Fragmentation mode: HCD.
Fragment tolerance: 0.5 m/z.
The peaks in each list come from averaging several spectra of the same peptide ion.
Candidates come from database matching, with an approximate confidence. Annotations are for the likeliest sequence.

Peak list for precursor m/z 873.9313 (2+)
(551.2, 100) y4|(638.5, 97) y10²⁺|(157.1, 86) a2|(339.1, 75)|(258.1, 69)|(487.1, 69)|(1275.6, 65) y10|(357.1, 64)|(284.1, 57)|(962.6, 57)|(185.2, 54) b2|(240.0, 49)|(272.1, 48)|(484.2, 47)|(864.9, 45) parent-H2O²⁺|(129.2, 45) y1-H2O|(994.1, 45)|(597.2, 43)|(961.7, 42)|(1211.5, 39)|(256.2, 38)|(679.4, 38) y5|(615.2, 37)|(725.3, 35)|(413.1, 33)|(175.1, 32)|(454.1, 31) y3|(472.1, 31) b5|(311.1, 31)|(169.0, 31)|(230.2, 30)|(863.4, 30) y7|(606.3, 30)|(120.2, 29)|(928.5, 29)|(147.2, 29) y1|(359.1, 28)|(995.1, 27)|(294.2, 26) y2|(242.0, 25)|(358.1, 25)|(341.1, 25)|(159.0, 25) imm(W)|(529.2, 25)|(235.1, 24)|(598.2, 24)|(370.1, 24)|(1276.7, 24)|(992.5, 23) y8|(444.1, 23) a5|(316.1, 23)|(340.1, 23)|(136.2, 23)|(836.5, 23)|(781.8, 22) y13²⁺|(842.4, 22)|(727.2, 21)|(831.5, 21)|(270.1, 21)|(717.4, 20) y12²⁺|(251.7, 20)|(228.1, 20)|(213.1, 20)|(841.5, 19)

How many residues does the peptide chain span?
Its length is 15 residues.

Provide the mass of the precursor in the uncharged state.
Using (m/z − 1.00728) × 2, the mass is 1745.848 Da.

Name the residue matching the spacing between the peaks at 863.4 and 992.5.
That is a gap of 129.1, so it matches glutamate (E) (residue mass 129.0).

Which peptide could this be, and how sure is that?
{"AIEGTPWEALKPC(+57.02)M(+15.99)K": "99%"}

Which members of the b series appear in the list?
b2 and b5.

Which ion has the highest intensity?
mz=551.2; ion=y4; description=the last 4 residues (PCMK), charge 1+

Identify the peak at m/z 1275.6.
mz=1275.6; ion=y10; description=the last 10 residues (PWEALKPCMK), charge 1+